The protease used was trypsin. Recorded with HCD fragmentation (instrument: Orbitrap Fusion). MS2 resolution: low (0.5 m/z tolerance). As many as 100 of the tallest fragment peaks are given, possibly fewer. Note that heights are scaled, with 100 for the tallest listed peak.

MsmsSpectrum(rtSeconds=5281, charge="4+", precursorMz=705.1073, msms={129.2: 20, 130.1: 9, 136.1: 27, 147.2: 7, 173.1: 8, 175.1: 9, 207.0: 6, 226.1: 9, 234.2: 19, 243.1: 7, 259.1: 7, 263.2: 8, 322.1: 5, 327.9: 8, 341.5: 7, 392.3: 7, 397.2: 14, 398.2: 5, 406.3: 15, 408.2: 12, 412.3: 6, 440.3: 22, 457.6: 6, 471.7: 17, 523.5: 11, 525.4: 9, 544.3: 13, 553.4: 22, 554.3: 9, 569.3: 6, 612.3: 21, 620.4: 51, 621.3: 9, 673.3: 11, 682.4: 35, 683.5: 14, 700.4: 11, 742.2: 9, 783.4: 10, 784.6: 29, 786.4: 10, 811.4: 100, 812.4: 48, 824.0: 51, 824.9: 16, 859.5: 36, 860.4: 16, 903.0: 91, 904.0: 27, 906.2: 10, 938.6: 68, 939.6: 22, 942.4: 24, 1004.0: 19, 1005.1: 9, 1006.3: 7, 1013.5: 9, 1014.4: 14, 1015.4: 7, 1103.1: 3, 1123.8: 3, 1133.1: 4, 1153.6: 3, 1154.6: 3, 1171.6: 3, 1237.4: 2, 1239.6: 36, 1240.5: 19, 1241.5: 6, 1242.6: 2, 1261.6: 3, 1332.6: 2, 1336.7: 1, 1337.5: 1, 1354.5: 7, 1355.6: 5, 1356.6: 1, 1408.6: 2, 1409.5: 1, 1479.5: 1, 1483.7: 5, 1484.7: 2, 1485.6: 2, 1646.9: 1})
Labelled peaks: y1-H2O at 129.2 | Imm-Y at 136.1 | y1 at 147.2 | y2 at 234.2 | y3 at 397.2 | y3 M+1 at 398.2 | b7++ at 406.3 | a4 at 412.3 | b4 at 440.3 | b8++ at 471.7 | a5 at 525.4 | y4 at 544.3 | b5 at 553.4 | b5 M+1 at 554.3 | y10++ at 620.4 | y5 at 673.3 | b6 at 682.4 | b6 M+1 at 683.5 | y12++ at 742.2 | a7 at 783.4 | y6 at 786.4 | b7 at 811.4 | b7 M+1 at 812.4 | y13++ at 824.0 | y14++ at 859.5 | y15++ at 903.0 | y16++ at 938.6 | b8 at 942.4 | y17++ at 1004.0 | b9 at 1013.5 | y8 at 1014.4 | y8 M+1 at 1015.4 | y19++ at 1133.1 | b11-H2O at 1153.6 | b11 at 1171.6 | y10 at 1239.6 | y10 M+1 at 1240.5 | y11 at 1354.5 | y11 M+1 at 1355.6 | y12 at 1483.7 | y12 M+1 at 1484.7 | y13 at 1646.9
Likeliest peptide: [Acetyl]-VKGLIEEMASAYEDPKEVIEFYSK
Est. probability: 0.80